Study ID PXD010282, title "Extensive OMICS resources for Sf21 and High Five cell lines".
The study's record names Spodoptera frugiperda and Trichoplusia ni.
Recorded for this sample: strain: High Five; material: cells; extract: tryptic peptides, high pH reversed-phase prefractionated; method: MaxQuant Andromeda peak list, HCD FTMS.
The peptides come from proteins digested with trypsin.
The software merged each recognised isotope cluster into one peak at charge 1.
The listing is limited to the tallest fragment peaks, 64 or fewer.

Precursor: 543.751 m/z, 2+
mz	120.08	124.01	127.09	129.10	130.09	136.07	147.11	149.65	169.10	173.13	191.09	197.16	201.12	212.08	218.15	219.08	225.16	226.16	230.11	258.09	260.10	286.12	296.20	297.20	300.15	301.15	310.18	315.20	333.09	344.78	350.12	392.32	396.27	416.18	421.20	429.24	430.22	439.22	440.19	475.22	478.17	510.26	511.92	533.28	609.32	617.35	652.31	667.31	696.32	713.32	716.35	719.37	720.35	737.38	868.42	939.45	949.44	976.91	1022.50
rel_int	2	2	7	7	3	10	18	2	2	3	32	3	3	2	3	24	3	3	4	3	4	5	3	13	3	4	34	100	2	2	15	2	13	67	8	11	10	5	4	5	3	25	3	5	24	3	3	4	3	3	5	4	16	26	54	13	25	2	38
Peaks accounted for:
y1-H2O	129.10
y1-NH3	130.09
immonium Y	136.07
y1	147.11
a2	191.09
b2	219.08
MQ internal	260.10
b3-CH4SO	286.12
y2	310.18
b3	350.12
y3-H2O	421.20
y3	439.22
b4	478.17
y4	510.26
y5	609.32
y6-H2O	719.37
y6-NH3	720.35
y6	737.38
y7	868.42
y8	939.45
Likeliest peptide: M[+15.9949]AMQVAEYK (99%)
Chemical formula: C46H75N11O15S2 | Intensity explained: 47% | Bond coverage: 8 of 8 | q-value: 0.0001 | Taxon: Trichoplusia ni | Neutral mass: 1085.487 Da | Residues the ladder does not order: none